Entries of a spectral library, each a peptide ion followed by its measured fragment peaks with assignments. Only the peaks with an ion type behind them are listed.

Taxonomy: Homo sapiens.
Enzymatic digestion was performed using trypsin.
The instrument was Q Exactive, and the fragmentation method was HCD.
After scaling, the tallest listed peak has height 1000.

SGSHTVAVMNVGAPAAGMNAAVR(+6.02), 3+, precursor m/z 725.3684
104.053 / 165 imm M
141.103 / 159 AP-28 internal
157.097 / 30 VG internal
169.098 / 252 AP internal
181.139 / 89 y1
186.125 / 43 NV-28 internal
214.120 / 52 NV internal
240.135 / 114 APA internal
246.091 / 102 MN internal
271.142 / 43 NVG internal
297.157 / 38 GAPA internal
345.160 / 36 VMN internal
356.195 / 39 NAAV internal
422.283 / 28 y4
435.713 / 27 b9^2+
470.201 / 48 b5
482.261 / 502 y10^2+
492.733 / 159 b10^2+
536.327 / 78 y5
542.269 / 64 b11^2+
551.258 / 50 b6-18
561.772 / 26 b12-18^2+
562.268 / 43 b12-17^2+
569.270 / 95 b6
570.779 / 52 b12^2+
597.779 / 27 b13-17^2+
622.293 / 42 b7-18
640.305 / 206 b7
667.367 / 38 y6
707.363 / 30 y7-17
739.374 / 352 b8
795.425 / 340 y8
866.463 / 229 y9
870.417 / 186 b9
946.492 / 31 y10-17
963.515 / 1000 y10
967.431 / 28 b10-17
984.459 / 306 b10
1034.548 / 57 y11
1083.525 / 51 b11
1091.575 / 253 y12
1140.544 / 70 b12
1211.583 / 100 b13
Reliability: very high, 99%

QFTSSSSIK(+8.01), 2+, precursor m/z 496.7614
101.072 / 159 a1
120.081 / 408 imm F
137.117 / 327 y1-18
155.128 / 665 y1
161.092 / 116 TS-28 internal
171.077 / 78 TS-18 internal
189.087 / 68 TS internal
244.093 / 76 SSS-18 internal
248.140 / 359 a2
250.200 / 32 y2-18
258.126 / 201 b2-18
259.106 / 159 b2-17
262.104 / 47 SSS internal
268.211 / 181 y2
276.136 / 90 b2
355.244 / 171 y3
359.169 / 34 b3-18
360.155 / 178 b3-17
442.277 / 236 y4
487.756 / 1000 precursor-18^2+
529.309 / 616 y5
533.239 / 34 b5-18
598.329 / 67 y6-18
616.341 / 803 y6
620.264 / 48 b6-18
699.376 / 74 y7-18
707.301 / 178 b7-18
717.388 / 914 y7
820.389 / 33 b8-18
864.457 / 140 y8
Reliability: very high, 99%

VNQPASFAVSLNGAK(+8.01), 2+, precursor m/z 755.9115
101.072 / 655 imm Q
120.081 / 49 imm F
137.117 / 39 y1-18
141.103 / 67 PA-28 internal
155.128 / 55 y1
169.097 / 135 PA internal
186.124 / 69 a2
197.092 / 91 b2-17
214.119 / 505 b2
238.119 / 36 PAS-18 internal
243.110 / 252 NQ internal
256.130 / 69 PAS internal
283.187 / 76 y3
297.157 / 55 QPA internal
306.147 / 33 ASF internal
314.183 / 41 a3
325.151 / 139 b3-17
342.178 / 325 b3
377.185 / 27 ASFA internal
380.201 / 39 y4-17
397.229 / 140 y4
403.201 / 28 PASF internal
474.234 / 89 PASFA internal
510.315 / 99 y5
573.302 / 62 PASFAV internal
580.324 / 32 y6-17
597.347 / 393 y6
640.350 / 316 y13-18^2+
696.414 / 209 y7
767.452 / 278 y8
914.522 / 195 y9
1001.553 / 234 y10
1072.590 / 157 y11
1151.624 / 48 y12-18
1152.622 / 80 y12-17
1169.643 / 1000 y12
1280.674 / 51 y13-17
1297.710 / 25 y13
Reliability: very high, 99%

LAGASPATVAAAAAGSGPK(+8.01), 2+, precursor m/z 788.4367
141.102 / 75 PA-28 internal
157.134 / 128 a2
169.098 / 95 PA internal
185.129 / 269 b2
198.088 / 132 GAS-18 internal
200.104 / 112 AGA internal
216.099 / 279 GAS internal
242.150 / 351 b3
252.136 / 71 PAT-18 internal
270.147 / 137 PAT internal
285.194 / 126 a4
287.137 / 107 AGAS internal
309.200 / 93 y3
313.187 / 96 b4
372.225 / 112 a5
382.209 / 157 b5-18
400.221 / 119 b5
453.255 / 143 y5
524.290 / 99 y6
579.827 / 103 y14-18^2+
588.826 / 155 y14^2+
595.332 / 252 y7
632.343 / 84 y15^2+
666.366 / 158 y8
737.404 / 333 y9
808.443 / 675 y10
907.515 / 321 y11
1008.556 / 273 y12
1176.651 / 1000 y14
1263.682 / 279 y15
Reliability: very high, 99%

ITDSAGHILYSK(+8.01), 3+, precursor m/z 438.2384
110.072 / 218 imm H
136.076 / 1000 imm Y
137.117 / 419 y1-18
155.128 / 445 y1
187.145 / 318 a2
215.139 / 197 b2
224.149 / 123 y2-18
242.160 / 468 y2
308.172 / 110 GHI internal
353.158 / 79 SAGH internal
405.223 / 251 y3
413.242 / 111 y7^2+
432.233 / 90 precursor-18^3+
448.758 / 128 y8^2+
492.275 / 269 y9^2+
518.308 / 237 y4
549.794 / 185 y10^2+
600.310 / 109 y11^2+
631.388 / 193 y5
682.314 / 102 b7
825.473 / 232 y7
896.503 / 138 y8
983.531 / 136 y9
Reliability: very high, 99%